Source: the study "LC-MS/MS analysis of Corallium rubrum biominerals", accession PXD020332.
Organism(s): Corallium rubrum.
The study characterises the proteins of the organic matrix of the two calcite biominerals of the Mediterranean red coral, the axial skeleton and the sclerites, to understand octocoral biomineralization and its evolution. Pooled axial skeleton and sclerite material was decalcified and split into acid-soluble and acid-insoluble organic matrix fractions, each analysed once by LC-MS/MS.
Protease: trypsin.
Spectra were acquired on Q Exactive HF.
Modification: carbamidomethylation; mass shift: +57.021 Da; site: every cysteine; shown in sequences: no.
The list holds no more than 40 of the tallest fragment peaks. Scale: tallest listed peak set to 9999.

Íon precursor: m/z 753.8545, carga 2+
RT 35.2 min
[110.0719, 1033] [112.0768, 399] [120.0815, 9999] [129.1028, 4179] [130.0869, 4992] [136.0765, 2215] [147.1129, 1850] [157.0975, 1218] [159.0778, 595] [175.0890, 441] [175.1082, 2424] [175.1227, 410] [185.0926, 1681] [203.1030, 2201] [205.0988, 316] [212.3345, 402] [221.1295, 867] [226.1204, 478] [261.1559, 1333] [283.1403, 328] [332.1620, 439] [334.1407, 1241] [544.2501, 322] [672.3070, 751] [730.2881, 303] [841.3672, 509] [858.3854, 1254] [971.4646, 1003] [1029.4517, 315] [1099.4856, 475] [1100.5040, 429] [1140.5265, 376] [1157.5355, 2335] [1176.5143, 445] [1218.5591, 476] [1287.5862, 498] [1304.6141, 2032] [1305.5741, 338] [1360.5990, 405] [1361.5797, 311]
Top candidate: none found
Observed mass: 1505.694 Da